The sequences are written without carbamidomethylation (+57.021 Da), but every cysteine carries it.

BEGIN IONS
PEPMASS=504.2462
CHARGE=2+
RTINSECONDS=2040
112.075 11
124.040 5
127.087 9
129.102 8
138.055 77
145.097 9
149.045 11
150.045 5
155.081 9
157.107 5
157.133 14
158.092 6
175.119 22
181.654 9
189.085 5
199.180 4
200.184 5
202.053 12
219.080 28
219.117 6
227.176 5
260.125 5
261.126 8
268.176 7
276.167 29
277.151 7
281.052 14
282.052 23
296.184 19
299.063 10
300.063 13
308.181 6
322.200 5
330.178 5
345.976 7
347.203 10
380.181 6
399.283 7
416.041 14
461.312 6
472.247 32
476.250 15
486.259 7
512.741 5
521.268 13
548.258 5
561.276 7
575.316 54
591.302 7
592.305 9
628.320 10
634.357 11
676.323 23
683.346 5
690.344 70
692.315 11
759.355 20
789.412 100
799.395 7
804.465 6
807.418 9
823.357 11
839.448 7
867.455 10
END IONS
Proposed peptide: AM(+15.99)VDVETAR 99%
Formula: C40H70N12O16S
Theoretical neutral mass: 1006.4753 Da
Precursor mass error: +2.5 ppm
Backbone bonds with an ion: 6 of 8
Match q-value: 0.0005
Assigned peaks:
- b(2)-64, 155.081
- y(1)-18, 157.107
- y(1)-17, 158.092
- y(1), 175.119
- b(2), 219.080
- y(3)-17, 330.178
- y(3), 347.203
- prec-64(2+), 472.247
- y(4), 476.250
- y(5), 575.316
- y(6), 690.344
- y(7), 789.412

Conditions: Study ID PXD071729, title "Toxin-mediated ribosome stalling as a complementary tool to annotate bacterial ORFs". Species of origin: Mycobacterium tuberculosis H37Rv. The protein sample was treated with trypsin for digestion. Data acquired on Orbitrap Eclipse.